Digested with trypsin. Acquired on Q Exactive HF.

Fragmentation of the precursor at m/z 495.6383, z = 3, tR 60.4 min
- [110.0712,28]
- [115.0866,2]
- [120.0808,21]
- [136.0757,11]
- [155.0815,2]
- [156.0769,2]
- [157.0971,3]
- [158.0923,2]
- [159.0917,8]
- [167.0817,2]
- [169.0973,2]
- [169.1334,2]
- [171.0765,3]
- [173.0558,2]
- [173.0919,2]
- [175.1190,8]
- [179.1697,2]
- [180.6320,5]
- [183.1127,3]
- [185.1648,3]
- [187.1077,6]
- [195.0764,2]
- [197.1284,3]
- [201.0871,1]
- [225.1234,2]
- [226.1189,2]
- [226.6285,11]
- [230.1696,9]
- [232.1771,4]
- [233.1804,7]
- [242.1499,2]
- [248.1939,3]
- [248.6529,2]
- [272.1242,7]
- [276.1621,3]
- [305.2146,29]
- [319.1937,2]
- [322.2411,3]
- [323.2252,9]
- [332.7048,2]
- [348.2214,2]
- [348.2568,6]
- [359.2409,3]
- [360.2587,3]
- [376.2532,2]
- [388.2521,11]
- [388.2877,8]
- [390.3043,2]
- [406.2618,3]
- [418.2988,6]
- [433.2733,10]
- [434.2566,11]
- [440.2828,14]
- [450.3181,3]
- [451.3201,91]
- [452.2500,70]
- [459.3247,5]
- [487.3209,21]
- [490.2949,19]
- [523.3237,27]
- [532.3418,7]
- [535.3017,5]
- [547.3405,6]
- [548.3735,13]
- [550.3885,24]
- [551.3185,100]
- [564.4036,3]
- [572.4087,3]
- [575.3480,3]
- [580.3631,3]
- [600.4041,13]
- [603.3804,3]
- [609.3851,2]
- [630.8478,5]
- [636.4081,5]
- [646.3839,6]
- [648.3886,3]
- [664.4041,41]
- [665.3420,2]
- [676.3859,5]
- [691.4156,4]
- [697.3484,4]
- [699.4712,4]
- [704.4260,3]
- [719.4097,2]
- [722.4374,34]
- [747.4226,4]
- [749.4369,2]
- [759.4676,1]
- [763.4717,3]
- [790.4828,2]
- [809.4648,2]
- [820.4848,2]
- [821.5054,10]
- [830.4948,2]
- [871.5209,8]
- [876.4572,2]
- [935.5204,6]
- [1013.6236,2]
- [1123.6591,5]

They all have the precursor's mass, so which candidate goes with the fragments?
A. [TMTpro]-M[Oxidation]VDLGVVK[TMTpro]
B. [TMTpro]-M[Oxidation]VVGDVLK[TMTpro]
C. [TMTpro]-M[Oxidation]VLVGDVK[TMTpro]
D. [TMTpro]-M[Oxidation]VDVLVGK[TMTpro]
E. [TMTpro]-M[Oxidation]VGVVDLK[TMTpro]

C: [TMTpro]-M[Oxidation]VLVGDVK[TMTpro].

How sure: high, 99%
Explained peaks: 551.3185 b2 | 451.3201 y1 | 452.2500 b1 | 664.4041 b3 | 722.4374 y4 | 305.2146 whole tag | 523.3237 a2 | 550.3885 y2 | 487.3209 b2-CH4SO | 600.4041 b3-CH4SO | 821.5054 y5 | 871.5209 b6-CH4SO | 272.1242 VGD internal | 935.5204 b6 | 636.4081 a3 | 699.4712 b4-CH4SO | 648.3886 y3-NH3 | 763.4717 b4 | 704.4260 y4-H2O | 157.0971 VG internal | 173.0558 GD internal | 820.4848 b5